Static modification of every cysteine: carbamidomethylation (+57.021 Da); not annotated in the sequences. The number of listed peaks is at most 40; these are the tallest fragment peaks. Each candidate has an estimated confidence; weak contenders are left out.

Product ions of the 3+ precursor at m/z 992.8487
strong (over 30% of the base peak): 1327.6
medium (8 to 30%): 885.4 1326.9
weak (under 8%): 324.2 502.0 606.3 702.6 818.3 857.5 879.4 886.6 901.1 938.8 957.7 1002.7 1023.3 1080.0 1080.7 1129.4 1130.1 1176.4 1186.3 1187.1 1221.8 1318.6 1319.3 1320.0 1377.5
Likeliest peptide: YCPNALVNMISNPVNSTVPIAAEVFKK
Confidence: 90%
Mods: only the fixed ones
Precursor mass error: -0.2 ppm
Explained intensity: 79%
Order taken from the database: Y1-C2, P3-N4, N12-K27
Fragment annotation:
m/z 324.2: b2
m/z 857.5: y16++
m/z 885.4: y25+++
m/z 901.1: y17++
m/z 957.7: y18++
m/z 1023.3: y19++
m/z 1080.0: y20++
m/z 1129.4: y21++
m/z 1186.3: y22++
m/z 1221.8: y23++
m/z 1327.6: y25++

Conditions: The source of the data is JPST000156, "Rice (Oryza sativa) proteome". Species: Oryza sativa. The sample: material: undifferentiated cultured cells; extract: tryptic digest. Enzyme used for proteolysis: trypsin. The measurements were made on LTQ Orbitrap. The fragment scans are low resolution (about ±0.5 m/z).